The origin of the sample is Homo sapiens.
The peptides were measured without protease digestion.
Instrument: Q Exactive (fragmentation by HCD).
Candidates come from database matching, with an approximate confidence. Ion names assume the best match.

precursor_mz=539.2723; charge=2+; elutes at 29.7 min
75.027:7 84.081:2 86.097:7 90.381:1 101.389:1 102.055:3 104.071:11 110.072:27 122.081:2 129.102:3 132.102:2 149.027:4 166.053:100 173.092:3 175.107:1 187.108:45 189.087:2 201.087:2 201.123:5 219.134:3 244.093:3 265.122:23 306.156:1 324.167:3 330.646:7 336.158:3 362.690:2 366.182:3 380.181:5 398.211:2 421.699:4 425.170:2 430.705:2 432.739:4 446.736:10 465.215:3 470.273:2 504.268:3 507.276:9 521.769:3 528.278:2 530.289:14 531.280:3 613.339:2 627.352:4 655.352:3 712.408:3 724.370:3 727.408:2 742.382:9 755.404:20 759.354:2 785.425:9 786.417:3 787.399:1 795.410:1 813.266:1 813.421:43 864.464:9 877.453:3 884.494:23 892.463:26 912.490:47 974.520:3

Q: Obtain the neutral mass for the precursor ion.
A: 1076.530 Da, where the mass equals 2 times (m/z − 1.00728).

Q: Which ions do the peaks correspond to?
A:
| m/z | ion |
|---|---|
| 166.053 | y1+ |
| 265.122 | y2+ |
| 336.158 | y3+ |
| 877.453 | y8+ |
| 201.087 | b2+ |
| 470.273 | b4+ |
| 655.352 | b6+ |
| 742.382 | b7+ |
| 813.421 | b8+ |
| 912.490 | b9+ |
| 201.123 | y2-CH4SO+ |
| 724.370 | b7-H2O+ |
| 362.690 | b7-H2O++ |
| 795.410 | b8-H2O+ |
| 398.211 | b8-H2O++ |
| 173.092 | a2+ |
| 785.425 | a8+ |
| 884.494 | a9+ |
| 507.276 | precursor-CH4SO++ |
| 86.097 | Imm-L/I |
| 102.055 | Imm-E |

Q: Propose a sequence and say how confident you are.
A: AELRNASAVM(ox)
Assignment confidence: firm, 99%